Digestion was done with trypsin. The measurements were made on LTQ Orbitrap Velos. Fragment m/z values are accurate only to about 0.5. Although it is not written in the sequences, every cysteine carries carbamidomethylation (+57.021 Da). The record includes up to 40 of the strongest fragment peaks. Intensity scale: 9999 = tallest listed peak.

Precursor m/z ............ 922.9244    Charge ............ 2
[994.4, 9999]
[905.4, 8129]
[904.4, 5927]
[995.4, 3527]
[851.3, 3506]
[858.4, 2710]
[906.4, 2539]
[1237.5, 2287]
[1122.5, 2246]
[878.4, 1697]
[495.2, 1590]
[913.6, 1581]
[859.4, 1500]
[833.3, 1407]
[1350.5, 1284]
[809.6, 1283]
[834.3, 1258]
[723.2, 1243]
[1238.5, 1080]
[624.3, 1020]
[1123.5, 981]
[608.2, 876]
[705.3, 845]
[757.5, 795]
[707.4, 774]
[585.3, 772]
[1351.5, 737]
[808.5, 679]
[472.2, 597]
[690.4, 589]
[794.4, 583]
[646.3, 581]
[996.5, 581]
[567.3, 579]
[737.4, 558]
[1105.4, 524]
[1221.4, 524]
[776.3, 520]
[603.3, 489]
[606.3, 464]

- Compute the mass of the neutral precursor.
  Result 1843.834 Da; calc: (m/z − 1.00728) × 2.

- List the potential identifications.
  TDDYLDQPCLETVNR[Label:13C(6)] (99%)

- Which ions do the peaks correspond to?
  y4 at 495.2, y5 at 624.3, y6 at 737.4, y8 at 994.4, y9 at 1122.5, y10 at 1237.5, y12(2+) at 757.5, b5 at 608.2, b6 at 723.2, b7 at 851.3, b10 at 1221.4, b11 at 1350.5, y5-H2O at 606.3, y9-NH3 at 1105.4, b6-H2O at 705.3, b7-H2O at 833.3, precursor-H2O(2+) at 913.6, y8 13C at 995.4, y9 13C at 1123.5, y10 13C at 1238.5, b11 13C at 1351.5

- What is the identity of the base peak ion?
  The ion observed at m/z 994.4 is y8. It represents the last 8 residues (PCLETVNR), charge 1+.

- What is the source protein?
  Rab GDP dissociation inhibitor alpha (GDI1, P31150), residues 194 to 208.

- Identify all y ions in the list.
  y4, y5, y6, y8, y9, y10 and y12.